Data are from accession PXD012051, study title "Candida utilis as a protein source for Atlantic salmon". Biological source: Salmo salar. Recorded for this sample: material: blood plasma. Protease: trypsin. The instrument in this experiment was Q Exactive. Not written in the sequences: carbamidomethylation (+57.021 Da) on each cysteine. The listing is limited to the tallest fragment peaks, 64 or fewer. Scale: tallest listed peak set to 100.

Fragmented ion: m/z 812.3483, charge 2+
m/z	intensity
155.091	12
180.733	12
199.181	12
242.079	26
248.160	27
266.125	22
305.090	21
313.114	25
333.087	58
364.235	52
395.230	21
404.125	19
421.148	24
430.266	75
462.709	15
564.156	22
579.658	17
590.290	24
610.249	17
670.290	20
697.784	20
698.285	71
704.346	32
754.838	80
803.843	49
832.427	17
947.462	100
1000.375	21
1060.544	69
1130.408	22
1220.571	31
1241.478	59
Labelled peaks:
430.266 → y4
590.290 → y5 +C
704.346 → y6 +N
832.427 → y7 +K
947.462 → y8 +D
1060.544 → y9 +I
1220.571 → y10 +C
754.838 → y13++ +GCA
333.087 → b3 +N[Deamidated]GC
404.125 → b4 +A
564.156 → b5 +C
305.090 → a3
803.843 → precursor-NH3++
Top hit: N[Deamidated]GCACIDKNCPSVK
Certainty: high, 99%
Modified residues: deamidation on N1; Formula: C63H106N20O24S3; Calculated mass: 1622.6851 Da; Precursor mass error: -1.9 ppm; Matched intensity: 55%; Backbone bonds with an ion: 9 of 13; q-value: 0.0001; Protein match: Complement C3 (LOC106569365, A0A1S3LZ12); Location: 1498-1511; Species: Salmo salar; Observed mass: 1622.682 Da